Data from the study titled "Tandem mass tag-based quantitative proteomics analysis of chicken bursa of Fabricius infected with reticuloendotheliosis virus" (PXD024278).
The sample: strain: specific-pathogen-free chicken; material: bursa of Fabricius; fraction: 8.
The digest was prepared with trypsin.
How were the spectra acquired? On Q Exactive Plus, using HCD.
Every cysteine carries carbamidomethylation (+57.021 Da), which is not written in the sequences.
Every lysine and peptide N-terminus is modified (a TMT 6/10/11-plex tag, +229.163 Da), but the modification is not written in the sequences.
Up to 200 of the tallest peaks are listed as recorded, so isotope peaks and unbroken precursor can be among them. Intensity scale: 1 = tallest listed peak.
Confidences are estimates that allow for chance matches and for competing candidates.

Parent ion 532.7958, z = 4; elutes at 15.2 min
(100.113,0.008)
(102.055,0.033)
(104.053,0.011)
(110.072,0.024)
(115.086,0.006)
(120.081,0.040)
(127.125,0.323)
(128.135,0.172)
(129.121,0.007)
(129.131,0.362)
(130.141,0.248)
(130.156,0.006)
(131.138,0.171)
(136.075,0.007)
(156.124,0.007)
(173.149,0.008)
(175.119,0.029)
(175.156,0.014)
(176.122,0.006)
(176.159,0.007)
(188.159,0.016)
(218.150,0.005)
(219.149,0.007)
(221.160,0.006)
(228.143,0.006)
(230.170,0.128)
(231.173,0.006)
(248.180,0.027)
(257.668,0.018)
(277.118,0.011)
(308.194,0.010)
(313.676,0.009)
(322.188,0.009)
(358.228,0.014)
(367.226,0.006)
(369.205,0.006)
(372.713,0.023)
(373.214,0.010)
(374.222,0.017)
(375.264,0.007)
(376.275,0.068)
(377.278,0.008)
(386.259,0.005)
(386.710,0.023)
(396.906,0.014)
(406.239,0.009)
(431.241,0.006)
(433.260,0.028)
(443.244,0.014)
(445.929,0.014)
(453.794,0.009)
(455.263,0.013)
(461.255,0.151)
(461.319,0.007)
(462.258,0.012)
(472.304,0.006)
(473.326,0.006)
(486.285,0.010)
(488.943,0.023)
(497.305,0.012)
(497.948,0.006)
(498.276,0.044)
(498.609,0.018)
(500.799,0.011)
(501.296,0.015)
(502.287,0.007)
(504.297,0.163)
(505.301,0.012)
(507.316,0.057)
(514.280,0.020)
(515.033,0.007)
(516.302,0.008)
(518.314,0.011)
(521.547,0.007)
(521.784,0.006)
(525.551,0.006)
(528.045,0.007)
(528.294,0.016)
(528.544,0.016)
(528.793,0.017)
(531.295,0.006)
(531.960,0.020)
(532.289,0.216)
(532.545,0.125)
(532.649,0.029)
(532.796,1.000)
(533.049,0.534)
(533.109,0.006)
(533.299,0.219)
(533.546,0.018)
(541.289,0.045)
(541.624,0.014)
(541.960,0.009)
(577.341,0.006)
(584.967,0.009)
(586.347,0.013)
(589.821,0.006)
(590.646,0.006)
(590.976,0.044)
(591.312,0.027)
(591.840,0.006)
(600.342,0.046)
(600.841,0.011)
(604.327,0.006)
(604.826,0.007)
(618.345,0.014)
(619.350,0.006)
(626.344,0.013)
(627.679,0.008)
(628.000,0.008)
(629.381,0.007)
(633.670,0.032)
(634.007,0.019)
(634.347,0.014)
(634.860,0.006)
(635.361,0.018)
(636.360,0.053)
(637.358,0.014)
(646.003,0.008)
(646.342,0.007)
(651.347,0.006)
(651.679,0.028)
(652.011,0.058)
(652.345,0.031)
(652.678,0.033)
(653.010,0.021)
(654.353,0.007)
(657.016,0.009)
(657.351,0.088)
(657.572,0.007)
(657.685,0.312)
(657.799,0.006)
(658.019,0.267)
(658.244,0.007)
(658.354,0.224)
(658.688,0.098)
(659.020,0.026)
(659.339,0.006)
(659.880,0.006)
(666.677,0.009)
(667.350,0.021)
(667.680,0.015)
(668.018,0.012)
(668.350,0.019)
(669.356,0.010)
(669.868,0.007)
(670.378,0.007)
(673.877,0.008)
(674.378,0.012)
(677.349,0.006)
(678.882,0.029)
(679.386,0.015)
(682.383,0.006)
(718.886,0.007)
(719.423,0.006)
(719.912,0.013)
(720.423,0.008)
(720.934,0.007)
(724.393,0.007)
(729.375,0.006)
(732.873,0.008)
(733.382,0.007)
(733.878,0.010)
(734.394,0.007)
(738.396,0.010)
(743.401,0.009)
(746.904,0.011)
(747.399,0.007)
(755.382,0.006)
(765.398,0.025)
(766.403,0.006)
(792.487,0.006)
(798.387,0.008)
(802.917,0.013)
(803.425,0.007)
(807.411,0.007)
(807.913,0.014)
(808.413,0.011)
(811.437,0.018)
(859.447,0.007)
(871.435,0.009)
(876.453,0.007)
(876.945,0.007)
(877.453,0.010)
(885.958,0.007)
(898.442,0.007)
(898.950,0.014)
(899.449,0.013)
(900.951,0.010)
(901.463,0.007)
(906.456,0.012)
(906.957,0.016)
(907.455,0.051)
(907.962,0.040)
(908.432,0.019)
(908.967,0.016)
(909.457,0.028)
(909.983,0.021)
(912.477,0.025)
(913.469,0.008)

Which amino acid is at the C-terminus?
Lysine, symbol K.

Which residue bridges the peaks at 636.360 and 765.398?
Gap: 129.038 | Match: glutamate (E) | Residue mass: 129.043

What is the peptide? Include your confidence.
QREESKFEEMK (99%)

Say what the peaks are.
Imm-E	102.055
Imm-M	104.053
Imm-F	120.081
tag reporter	127.125
tag reporter	128.135
tag reporter	129.131
tag reporter	130.141
tag reporter	131.138
whole tag	230.170
whole tag M+1	231.173
b2^2	257.668
b3-17^2	313.676
b3^2	322.188
b1	358.228
y1	376.275
y1 M+1	377.278
b4^2	386.710
b6^3	406.239
b7^3	455.263
b2-17	497.305
b8^3	498.276
b8^3 M+1	498.609
y2	507.316
precursor-18^4	528.294
precursor-17^4	528.544
precursor-17^4 M+1	528.793
precursor^4	532.796
precursor^4 M+1	533.049
precursor^4 M+2	533.299
precursor^4 M+3	533.546
b9^3	541.289
b9^3 M+1	541.624
b9^3 M+2	541.960
b10^3	584.967
b6-17^2	600.342
b6-17^2 M+1	600.841
y3-18	618.345
y3-18 M+1	619.350
b3-17	626.344
y6^2	635.361
y3	636.360
y3 M+1	637.358
y7-18^2	669.868
b7-17^2	673.877
b7-17^2 M+1	674.378
y7^2	678.882
y7^2 M+1	679.386
b7^2	682.383
y8-18^2	734.394
b8-17^2	738.396
y8^2	743.401
b8^2	746.904
b8^2 M+1	747.399
b4-17	755.382
y4	765.398
y4 M+1	766.403
b9-17^2	802.917
b9-17^2 M+1	803.425
y9^2	807.913
y9^2 M+1	808.413
b9^2	811.437
b5	859.447
y10-17^2	877.453
y5	912.477